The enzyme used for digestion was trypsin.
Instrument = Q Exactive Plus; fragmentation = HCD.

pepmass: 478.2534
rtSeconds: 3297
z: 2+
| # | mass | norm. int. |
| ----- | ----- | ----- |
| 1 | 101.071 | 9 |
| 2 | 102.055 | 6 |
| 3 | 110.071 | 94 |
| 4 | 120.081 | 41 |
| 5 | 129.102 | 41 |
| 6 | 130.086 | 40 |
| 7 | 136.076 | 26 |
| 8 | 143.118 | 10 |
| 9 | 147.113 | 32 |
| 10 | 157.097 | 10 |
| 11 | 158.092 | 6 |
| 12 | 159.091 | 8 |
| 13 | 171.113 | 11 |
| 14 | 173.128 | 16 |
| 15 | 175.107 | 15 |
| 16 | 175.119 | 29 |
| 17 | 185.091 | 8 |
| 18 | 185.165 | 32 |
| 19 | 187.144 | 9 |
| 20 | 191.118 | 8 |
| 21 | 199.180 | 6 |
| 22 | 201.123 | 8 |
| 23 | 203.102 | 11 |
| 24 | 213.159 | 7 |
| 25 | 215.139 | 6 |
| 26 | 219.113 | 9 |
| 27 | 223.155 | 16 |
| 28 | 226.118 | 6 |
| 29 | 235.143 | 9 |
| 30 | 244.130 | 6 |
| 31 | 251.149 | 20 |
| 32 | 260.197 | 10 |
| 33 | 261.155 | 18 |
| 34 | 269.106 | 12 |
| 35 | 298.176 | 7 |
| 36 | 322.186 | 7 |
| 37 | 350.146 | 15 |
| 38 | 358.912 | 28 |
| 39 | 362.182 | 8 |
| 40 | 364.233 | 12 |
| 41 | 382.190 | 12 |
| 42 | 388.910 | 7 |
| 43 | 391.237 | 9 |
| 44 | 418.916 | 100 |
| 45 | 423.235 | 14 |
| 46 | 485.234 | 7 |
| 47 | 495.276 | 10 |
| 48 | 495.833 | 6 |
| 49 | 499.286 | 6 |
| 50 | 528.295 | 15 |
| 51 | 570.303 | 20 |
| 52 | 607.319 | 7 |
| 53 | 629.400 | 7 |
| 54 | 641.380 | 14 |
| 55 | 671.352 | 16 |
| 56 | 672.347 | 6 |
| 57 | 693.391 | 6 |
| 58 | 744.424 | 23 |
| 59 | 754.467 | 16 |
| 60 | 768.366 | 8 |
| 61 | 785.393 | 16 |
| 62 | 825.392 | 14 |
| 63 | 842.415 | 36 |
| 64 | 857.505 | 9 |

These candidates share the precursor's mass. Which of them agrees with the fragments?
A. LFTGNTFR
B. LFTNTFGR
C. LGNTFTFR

Candidate C, LGNTFTFR.

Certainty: high, 99%
Interpreted peaks:
y1 175.12
y2 322.19
y3 423.24
y4 570.30
y5 671.35
y6 785.39
y7 842.42
b2 171.11
y1-NH3 158.09
y6-NH3 768.37
y7-NH3 825.39
a2 143.12
imm F 120.08